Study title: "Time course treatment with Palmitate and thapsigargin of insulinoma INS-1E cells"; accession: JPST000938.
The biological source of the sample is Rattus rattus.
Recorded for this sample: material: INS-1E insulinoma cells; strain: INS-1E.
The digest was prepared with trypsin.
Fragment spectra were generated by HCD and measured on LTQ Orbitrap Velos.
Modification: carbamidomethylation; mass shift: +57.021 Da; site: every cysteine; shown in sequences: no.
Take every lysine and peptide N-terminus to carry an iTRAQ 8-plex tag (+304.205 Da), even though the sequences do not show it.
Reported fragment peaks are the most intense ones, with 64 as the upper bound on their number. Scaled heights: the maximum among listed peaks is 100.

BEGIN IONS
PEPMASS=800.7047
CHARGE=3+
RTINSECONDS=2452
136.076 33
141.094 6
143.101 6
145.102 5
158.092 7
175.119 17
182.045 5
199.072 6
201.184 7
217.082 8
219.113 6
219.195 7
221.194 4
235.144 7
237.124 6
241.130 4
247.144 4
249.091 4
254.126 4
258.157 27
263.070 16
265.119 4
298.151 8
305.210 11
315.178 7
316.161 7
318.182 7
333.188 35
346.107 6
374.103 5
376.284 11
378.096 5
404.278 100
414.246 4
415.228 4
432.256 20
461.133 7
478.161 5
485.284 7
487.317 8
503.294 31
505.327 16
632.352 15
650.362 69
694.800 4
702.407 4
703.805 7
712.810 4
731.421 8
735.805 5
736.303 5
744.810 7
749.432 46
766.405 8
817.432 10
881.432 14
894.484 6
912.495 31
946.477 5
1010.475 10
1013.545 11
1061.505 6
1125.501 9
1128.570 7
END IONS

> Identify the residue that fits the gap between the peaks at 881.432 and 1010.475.
Observed difference: 129.043. Matching residue: glutamate (E). Residue mass: 129.043.

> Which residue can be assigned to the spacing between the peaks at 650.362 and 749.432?
Delta = 99.070; match: valine (V) (residue mass 99.068).

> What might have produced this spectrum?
{"VTM[+15.9949]NDEDM[+15.9949]DTYVFAVGTR": 0.99}

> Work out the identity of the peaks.
136.076 -> imm(Y); 158.092 -> y1-NH3; 175.119 -> y1; 199.072 -> internal DT-H2O; 217.082 -> internal DT; 219.113 -> internal FA; 237.124 -> internal TY-CO; 247.144 -> internal VF; 249.091 -> internal TM[+15.9949]; 258.157 -> y2-H2O; 263.070 -> internal DM[+15.9949]; 265.119 -> internal TY; 305.210 -> tag ion; 315.178 -> y3-H2O; 316.161 -> y3-NH3; 318.182 -> internal VFA; 333.188 -> y3; 376.284 -> a1; 378.096 -> internal DM[+15.9949]D; 404.278 -> b1; 414.246 -> y4-H2O; 415.228 -> y4-NH3; 432.256 -> y4; 478.161 -> internal TM[+15.9949]ND; 485.284 -> y5-H2O; 487.317 -> b2-H2O; 503.294 -> y5; 505.327 -> b2; 632.352 -> y6-H2O; 650.362 -> y6; 702.407 -> b4-CH4SO; 731.421 -> y7-H2O; 749.432 -> y7; 766.405 -> b4; 817.432 -> b5-CH4SO; 881.432 -> b5; 894.484 -> y8-H2O; 912.495 -> y8; 946.477 -> b6-CH4SO; 1010.475 -> b6; 1013.545 -> y9; 1061.505 -> b7-CH4SO; 1125.501 -> b7; 1128.570 -> y10

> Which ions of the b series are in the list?
b1, b2, b4, b5, b6 and b7.

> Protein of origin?
PAT complex subunit CCDC47 (Ccdc47, Q5U2X6, Rattus norvegicus), residues 249 to 266.

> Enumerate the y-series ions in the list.
y1, y3, y4, y5, y6, y7, y8, y9 and y10.

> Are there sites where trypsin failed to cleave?
The peptide contains none.